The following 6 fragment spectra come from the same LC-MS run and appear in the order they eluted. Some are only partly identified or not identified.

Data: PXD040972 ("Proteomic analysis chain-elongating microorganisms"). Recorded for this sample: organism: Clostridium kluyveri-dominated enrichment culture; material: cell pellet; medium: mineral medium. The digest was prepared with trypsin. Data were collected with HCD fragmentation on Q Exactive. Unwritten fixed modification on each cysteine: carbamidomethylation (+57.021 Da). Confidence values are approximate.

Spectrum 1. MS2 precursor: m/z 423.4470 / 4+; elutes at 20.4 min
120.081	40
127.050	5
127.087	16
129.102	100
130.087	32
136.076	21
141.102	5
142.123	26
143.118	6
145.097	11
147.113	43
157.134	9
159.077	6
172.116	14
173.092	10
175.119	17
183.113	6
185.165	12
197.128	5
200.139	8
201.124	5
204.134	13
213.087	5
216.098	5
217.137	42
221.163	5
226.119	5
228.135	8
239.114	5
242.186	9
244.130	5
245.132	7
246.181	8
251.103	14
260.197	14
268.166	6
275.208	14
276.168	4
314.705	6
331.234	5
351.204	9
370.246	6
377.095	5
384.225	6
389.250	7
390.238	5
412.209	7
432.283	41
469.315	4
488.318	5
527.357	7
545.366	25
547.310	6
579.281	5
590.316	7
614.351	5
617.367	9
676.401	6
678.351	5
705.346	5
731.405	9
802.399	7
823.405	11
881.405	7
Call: ATNGDTHLGGDDFDKK
Confidence: 75%
Runners-up: none close
Fragment assignments: 147.113 y1 | 275.208 y2 | 390.238 y3 | 881.405 y8 | 173.092 b2 | 129.102 y1-H2O | 130.087 y1-NH3 | 145.097 a2 | 228.135 LGG internal | 120.081 Imm-F

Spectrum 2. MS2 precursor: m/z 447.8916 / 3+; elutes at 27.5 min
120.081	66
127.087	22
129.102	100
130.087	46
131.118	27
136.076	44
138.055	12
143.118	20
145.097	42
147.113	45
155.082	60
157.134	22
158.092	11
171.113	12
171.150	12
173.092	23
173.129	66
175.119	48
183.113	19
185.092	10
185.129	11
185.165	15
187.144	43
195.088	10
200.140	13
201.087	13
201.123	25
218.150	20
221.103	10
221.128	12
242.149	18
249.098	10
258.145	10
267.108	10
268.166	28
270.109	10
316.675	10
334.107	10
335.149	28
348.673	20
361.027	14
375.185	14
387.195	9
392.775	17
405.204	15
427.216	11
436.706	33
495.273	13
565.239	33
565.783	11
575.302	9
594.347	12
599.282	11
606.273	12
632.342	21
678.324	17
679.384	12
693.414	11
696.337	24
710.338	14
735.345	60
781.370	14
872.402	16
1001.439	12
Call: LQVEHGITECR
Confidence: 99%
Runners-up: none close
Bonds covered: 8 of 10
Fragment assignments: 175.119 y1 | 335.149 y2 | 565.239 y4 | 678.324 y5 | 735.345 y6 | 872.402 y7 | 436.706 y7^2+ | 1001.439 y8 | 242.149 b2 | 158.092 y1-NH3 | 606.273 y10-NH3^2+

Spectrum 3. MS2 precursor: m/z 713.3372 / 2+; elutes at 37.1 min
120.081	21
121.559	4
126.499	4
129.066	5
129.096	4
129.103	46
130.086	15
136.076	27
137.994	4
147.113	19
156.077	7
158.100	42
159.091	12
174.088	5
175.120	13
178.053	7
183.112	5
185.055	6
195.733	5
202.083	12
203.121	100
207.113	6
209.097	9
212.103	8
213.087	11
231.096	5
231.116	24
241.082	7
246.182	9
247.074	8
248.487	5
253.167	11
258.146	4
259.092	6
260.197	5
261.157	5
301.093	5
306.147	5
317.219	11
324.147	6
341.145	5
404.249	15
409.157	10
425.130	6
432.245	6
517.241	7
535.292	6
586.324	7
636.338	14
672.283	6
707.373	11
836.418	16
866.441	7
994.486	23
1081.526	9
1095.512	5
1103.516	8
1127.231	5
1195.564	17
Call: MVNSGTEATMSAVK
Confidence: 99%
Runners-up: none close
Bonds covered: 11 of 13
Fragment assignments: 147.113 y1 | 246.182 y2 | 317.219 y3 | 404.249 y4 | 535.292 y5 | 636.338 y6 | 707.373 y7 | 836.418 y8 | 994.486 y10 | 1081.526 y11 | 1195.564 y12 | 231.116 b2 | 129.103 y1-H2O | 130.086 y1-NH3 | 203.121 a2 | 174.088 NS-CO internal | 202.083 NS internal | 213.087 TE-H2O internal | 231.096 TE internal | 258.146 SAV internal

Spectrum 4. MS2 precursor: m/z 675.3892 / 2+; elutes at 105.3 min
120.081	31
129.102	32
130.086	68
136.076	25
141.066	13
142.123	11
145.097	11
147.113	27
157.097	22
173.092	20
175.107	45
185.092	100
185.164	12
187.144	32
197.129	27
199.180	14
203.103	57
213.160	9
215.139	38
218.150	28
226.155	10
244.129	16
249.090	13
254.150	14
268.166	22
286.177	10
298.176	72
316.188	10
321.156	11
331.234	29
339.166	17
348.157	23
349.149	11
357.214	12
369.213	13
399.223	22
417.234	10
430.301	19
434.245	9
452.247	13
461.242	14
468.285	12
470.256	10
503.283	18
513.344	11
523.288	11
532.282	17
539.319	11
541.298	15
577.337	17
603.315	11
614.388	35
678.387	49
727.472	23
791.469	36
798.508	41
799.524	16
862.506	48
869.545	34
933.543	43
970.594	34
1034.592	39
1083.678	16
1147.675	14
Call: TTLTAAITM[+15.9949]VLAK
Confidence: 99%
Runners-up: none close
Bonds covered: 11 of 12
Fragment assignments: 147.113 y1 | 218.150 y2 | 331.234 y3 | 430.301 y4 | 577.337 y5 | 678.387 y6 | 791.469 y7 | 862.506 y8 | 933.543 y9 | 1034.592 y10 | 1147.675 y11 | 203.103 b2 | 316.188 b3 | 417.234 b4 | 129.102 y1-H2O | 130.086 y1-NH3 | 614.388 y6-CH4SO | 727.472 y7-CH4SO | 798.508 y8-CH4SO | 869.545 y9-CH4SO | 970.594 y10-CH4SO | 1083.678 y11-CH4SO | 185.092 b2-H2O | 298.176 b3-H2O | 399.223 b4-H2O | 541.298 b6-H2O | 175.107 a2 | 145.097 TA-CO internal | 173.092 TA internal | 185.164 VL-CO internal | 187.144 TL-CO internal | 197.129 TL-H2O internal | 213.160 VL internal | 215.139 TL internal | 244.129 TAA internal | 249.090 TM[+15.9949] internal | 268.166 LTA-H2O internal | 286.177 LTA internal | 348.157 TM[+15.9949]V internal | 357.214 LTAA internal | 461.242 ITM[+15.9949]V internal

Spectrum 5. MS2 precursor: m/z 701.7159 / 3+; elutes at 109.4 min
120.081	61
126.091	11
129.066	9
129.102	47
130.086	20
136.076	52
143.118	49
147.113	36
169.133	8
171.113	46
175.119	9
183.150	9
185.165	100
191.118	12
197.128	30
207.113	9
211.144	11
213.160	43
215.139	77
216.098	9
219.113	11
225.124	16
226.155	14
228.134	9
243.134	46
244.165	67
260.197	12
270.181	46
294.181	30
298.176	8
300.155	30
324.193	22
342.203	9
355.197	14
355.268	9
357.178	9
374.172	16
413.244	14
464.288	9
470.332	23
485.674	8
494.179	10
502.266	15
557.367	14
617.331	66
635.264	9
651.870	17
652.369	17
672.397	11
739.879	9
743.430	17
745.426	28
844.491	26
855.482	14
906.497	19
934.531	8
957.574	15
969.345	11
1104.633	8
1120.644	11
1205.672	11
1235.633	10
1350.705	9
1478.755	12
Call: VLGLELGADDYIVKPFEPK
Confidence: 99%
Runners-up: none close
Bonds covered: 11 of 18
Fragment assignments: 147.113 y1 | 244.165 y2 | 617.331 y5 | 745.426 y6 | 844.491 y7 | 957.574 y8 | 1120.644 y9 | 1350.705 y11 | 1478.755 y13 | 739.879 y13^2+ | 213.160 b2 | 270.181 b3 | 129.102 y1-H2O | 130.086 y1-NH3 | 226.155 y2-H2O | 355.197 y3-H2O | 502.266 y4-H2O | 185.165 a2 | 129.066 GA internal | 143.118 LG-CO internal | 171.113 LG internal | 215.139 LE-CO internal | 225.124 LE-H2O internal | 243.134 LE internal | 300.155 GLE internal | 357.178 LGAD internal | 374.172 PFE internal | 120.081 Imm-F | 136.076 Imm-Y

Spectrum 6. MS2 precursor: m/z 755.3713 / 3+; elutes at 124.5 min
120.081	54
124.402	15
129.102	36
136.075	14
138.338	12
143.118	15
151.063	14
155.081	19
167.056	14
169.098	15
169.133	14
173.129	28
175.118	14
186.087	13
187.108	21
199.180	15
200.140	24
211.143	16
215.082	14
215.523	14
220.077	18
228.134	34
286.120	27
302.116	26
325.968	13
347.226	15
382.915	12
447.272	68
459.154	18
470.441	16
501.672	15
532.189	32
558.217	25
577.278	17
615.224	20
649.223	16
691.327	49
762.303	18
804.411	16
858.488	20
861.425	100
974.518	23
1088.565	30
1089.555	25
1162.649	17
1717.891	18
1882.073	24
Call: VSMPGMMDTILNLGLNDDTVK
Confidence: 90%
Runners-up: none close
Bonds covered: 8 of 20
Fragment assignments: 347.226 y3 | 577.278 y5 | 691.327 y6 | 804.411 y7 | 861.425 y8 | 974.518 y9 | 1088.565 y10 | 187.108 b2 | 129.102 y1-H2O | 169.098 b2-H2O | 286.120 MPG internal | 532.189 PGMMD internal